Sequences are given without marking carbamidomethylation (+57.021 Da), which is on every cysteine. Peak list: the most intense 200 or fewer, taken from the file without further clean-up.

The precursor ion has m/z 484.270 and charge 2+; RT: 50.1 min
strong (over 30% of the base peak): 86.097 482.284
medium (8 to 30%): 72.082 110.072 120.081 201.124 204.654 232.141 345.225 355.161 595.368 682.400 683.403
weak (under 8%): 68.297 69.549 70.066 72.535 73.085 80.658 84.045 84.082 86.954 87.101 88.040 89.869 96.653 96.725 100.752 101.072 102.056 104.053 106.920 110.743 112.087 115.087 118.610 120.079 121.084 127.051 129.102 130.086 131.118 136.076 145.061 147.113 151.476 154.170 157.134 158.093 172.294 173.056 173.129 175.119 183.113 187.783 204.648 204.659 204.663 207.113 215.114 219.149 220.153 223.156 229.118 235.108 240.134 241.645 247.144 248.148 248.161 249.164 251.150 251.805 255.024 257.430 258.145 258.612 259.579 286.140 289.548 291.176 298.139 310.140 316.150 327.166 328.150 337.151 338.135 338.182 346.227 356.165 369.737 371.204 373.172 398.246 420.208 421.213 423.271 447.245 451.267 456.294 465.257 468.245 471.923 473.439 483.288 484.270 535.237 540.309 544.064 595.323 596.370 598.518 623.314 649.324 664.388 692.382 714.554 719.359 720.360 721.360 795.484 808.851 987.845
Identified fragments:
175.119	y1
232.141	y2
345.225	y3
482.284	y4
241.645	y4 2+
595.368	y5
682.400	y6
795.484	y7
398.246	y7 2+
173.056	b2
286.140	b3
373.172	b4
623.314	b6
158.093	y1-NH3
215.114	y2-NH3
465.257	y4-NH3
664.388	y6-H2O
447.245	y8-NH3 2+
355.161	b4-H2O
468.245	b5-H2O
145.061	a2
258.145	a3
595.323	a6
484.270	parent 2+
173.129	int(LS-CO)
183.113	int(LS-H2O)
201.124	int(LS)
223.156	int(IH-CO)
229.118	int(DL)
251.150	int(IH)
298.139	int(DLS-H2O)
316.150	int(DLS)
338.182	int(SIH)
451.267	int(LSIH)
86.097	Imm-L/I
88.040	Imm-D
110.072	Imm-H
112.087	Imm-R-NH3
87.101	Imm-L/I isotope
346.227	y3 isotope
356.165	b4-H2O isotope
483.288	y4 isotope
596.370	y5 isotope
683.403	y6 isotope
Best match: GDLSIHIGR, 0.99
Modifications: none; Molecular formula: C41H70N14O13; Theoretical neutral mass: 966.5247 Da; Intensity explained: 72%; Bonds covered: 7 of 8; Observed mass: 966.525 Da; Order taken from the database: G1-D2

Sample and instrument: Digested with trypsin. Acquisition instrument: Q Exactive.